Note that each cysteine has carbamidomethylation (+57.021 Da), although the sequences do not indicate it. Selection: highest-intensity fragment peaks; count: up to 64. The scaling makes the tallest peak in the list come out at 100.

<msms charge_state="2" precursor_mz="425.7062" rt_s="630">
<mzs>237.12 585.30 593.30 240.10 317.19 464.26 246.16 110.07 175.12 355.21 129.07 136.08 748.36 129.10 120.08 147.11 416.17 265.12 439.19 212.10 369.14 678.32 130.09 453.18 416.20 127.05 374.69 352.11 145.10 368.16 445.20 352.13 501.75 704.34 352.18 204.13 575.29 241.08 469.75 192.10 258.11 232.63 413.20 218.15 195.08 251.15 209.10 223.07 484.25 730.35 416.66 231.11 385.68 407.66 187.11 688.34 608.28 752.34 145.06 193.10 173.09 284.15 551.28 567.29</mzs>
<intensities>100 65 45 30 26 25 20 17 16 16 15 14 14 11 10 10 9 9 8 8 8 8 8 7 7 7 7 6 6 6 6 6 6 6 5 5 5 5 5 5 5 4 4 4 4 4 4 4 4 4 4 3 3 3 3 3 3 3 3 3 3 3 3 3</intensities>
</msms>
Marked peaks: y1 = 175.12; y2 = 246.16; y3 = 317.19; y4 = 464.26; y4²⁺ = 232.63; y5 = 593.30; b2 = 258.11; y5-H2O = 575.29; y6-NH3 = 704.34; y6-H2O²⁺ = 352.18; b2-H2O = 240.10; b2-NH3 = 241.08; b3-H2O = 369.14; Imm-F = 120.08
Best match: EQEFAAR
Est. probability: 99%
Modified residues: none | Formula: C36H55N11O13 | Monoisotopic mass: 849.3981 Da | Protein match: Band 4.1-like protein 3 (EPB41L3, Q9Y2J2) | Observed mass: 849.398 Da

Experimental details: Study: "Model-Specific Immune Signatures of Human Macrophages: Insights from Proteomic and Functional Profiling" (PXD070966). Sample organism: Homo sapiens. The study compares the proteomes of primary human blood monocyte-derived macrophages with the macrophage-like cell line models THP-1 and BLaER1. Cells were left untreated or stimulated with IFN-gamma or IL-4 for 6, 24 or 48 hours and analysed by label-free proteomics alongside metabolic assays. These runs are primary macrophages from one donor, IFN-gamma-stimulated or untreated at 48 hours. enzyme=trypsin. The instrument in this experiment was Orbitrap Exploris 480; ions were fragmented by HCD.